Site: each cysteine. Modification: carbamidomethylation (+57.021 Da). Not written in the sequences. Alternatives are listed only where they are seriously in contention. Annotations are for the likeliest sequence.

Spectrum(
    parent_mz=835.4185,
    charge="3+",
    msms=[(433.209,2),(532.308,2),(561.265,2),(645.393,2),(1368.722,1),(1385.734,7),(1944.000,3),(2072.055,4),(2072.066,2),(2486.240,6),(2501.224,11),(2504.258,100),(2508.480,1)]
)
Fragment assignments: 532.308 [y5] | 645.393 [y6 +L] | 1368.722 [y13-H2O] | 2504.258 [precursor]
Proposed sequence: NGFIQSLKDDPSQS[Formyl]TNVLGEAKK [0.10] or NGFIQSLKDDPS[Formyl]QSTNVLGEAKK [0.10] or NGFIQSLK[Formyl]DDPSQSTNVLGEAKK [0.10] or none of these [0.70]

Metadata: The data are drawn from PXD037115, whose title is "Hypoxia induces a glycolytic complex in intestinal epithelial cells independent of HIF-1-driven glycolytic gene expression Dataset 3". Taxon: Homo sapiens. The study asks how hypoxia promotes glycolysis beyond HIF-1-driven transcription of glycolytic enzymes. Rate-limiting glycolytic enzymes were immunoprecipitated from Caco-2 intestinal epithelial cells kept in normoxia or hypoxia (1% O2), and their interactomes were analysed by mass spectrometry. Digest: trypsin. Spectrometer: Q Exactive. The peak lists were processed by MaxQuant, which moves fragments of known charge to their 1+ m/z.